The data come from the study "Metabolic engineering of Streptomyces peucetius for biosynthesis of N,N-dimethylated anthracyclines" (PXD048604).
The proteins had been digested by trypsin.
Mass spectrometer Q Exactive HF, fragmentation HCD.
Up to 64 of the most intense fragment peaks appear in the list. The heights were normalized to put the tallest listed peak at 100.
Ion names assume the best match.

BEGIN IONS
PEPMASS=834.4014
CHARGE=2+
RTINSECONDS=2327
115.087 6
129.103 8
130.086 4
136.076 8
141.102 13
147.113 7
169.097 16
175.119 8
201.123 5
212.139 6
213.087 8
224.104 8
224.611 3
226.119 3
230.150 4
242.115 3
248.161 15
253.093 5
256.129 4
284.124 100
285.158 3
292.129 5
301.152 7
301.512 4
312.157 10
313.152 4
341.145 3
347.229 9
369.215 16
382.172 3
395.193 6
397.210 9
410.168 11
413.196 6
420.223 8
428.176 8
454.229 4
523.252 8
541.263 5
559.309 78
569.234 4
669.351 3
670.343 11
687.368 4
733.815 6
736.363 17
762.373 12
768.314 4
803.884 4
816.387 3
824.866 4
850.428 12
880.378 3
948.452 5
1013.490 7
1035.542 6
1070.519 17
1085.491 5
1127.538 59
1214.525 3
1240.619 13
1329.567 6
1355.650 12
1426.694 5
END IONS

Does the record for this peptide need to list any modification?
None.

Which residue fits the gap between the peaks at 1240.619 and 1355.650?
The peaks are 115.031 apart, matching aspartate (D) with residue mass 115.027.

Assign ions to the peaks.
147.11 (y1 +K), 248.16 (y2 +T), 347.23 (y3 +V), 559.31 (y5 +PD), 687.37 (y6 +Q), 850.43 (y7 +Y), 1013.49 (y8 +Y), 1070.52 (y9 +G), 1127.54 (y10 +G), 1240.62 (y11 +I), 1355.65 (y12 +D), 1426.69 (y13 +A), 762.37 (y14++ +P), 242.12 (b3 +GSP), 313.15 (b4 +A), 428.18 (b5 +D), 541.26 (b6 +I), 129.10 (y1-H2O), 130.09 (y1-NH3), 230.15 (y2-H2O), 669.35 (y6-H2O), 670.34 (y6-NH3), 224.10 (b3-H2O), 410.17 (b5-H2O), 523.25 (b6-H2O), 285.16 (a4), 141.10 (internal-PA-CO), 169.10 (internal-PA), 201.12 (internal-VT), 213.09 (internal-PD), 226.12 (internal-QP), 256.13 (internal-SPA), 284.12 (internal-PAD), 292.13 (internal-YQ), 312.16 (internal-PDV), 341.15 (internal-QPD), 397.21 (internal-PADI), 454.23 (internal-PADIG), 136.08 (Y immonium)

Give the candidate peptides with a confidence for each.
{"GSPADIGGYYQPDVTK": "secure, 99%"}

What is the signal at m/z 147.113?
The ion at m/z 147.113 is y1, corresponding to the last residue (K), charge 1+.

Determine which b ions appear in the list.
b3, b4, b5 and b6.

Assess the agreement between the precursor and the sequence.
Error +2.6 ppm vs. calculated m/z 834.3992.

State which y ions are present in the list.
y1, y2, y3, y5, y6, y7, y8, y9, y10, y11, y12, y13 and y14.